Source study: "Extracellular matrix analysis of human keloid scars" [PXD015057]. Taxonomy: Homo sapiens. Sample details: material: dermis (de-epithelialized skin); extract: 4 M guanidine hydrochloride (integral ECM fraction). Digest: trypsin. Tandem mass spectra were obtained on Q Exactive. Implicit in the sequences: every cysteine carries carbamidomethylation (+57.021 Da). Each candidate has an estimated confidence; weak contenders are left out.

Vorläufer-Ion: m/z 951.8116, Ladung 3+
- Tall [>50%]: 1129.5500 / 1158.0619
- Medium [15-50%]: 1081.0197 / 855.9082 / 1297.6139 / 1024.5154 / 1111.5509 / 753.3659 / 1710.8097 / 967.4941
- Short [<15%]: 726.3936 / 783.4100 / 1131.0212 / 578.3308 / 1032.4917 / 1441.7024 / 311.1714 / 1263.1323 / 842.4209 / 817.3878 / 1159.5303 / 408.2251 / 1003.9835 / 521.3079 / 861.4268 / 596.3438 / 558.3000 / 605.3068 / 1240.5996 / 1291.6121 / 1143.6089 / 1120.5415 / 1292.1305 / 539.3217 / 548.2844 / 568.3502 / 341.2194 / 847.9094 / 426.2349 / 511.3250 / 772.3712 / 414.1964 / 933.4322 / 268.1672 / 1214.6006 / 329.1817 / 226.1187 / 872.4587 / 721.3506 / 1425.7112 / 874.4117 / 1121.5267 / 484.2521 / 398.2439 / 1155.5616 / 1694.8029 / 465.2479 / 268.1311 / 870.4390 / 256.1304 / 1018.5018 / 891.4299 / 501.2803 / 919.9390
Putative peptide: GLTGPIGPPGPAGAP(+15.99)GDKGESGPSGPAGPTGAR
Assignment confidence: 70%
Other candidates: something unlisted (confidence 30%)
Observed mass: 2852.413 Da
Peak assignments:
226.1187: GPA internal
256.1304: TGP internal
268.1672: GPI internal
311.1714: b4-H2O
329.1817: b4
398.2439: a5
408.2251: b5-H2O
414.1964: P(+15.99)GDK internal
426.2349: b5
484.2521: y11²⁺
501.2803: y5
511.3250: a6
521.3079: b6-H2O
539.3217: b6
558.3000: y6
568.3502: a7
578.3308: b7-H2O
596.3438: b7
726.3936: y8
783.4100: y9
855.9082: y19²⁺
861.4268: y30³⁺
870.4390: y10
891.4299: y20²⁺
919.9390: y21²⁺
967.4941: y11
1003.9835: y23²⁺
1024.5154: y12
1032.4917: y24²⁺
1081.0197: y25²⁺
1111.5509: y13
1120.5415: y26-H2O²⁺
1129.5500: y26²⁺
1143.6089: b14
1158.0619: y27²⁺
1214.6006: y28²⁺
1240.5996: y14
1263.1323: y29²⁺
1297.6139: y15
1425.7112: y16
1710.8097: y19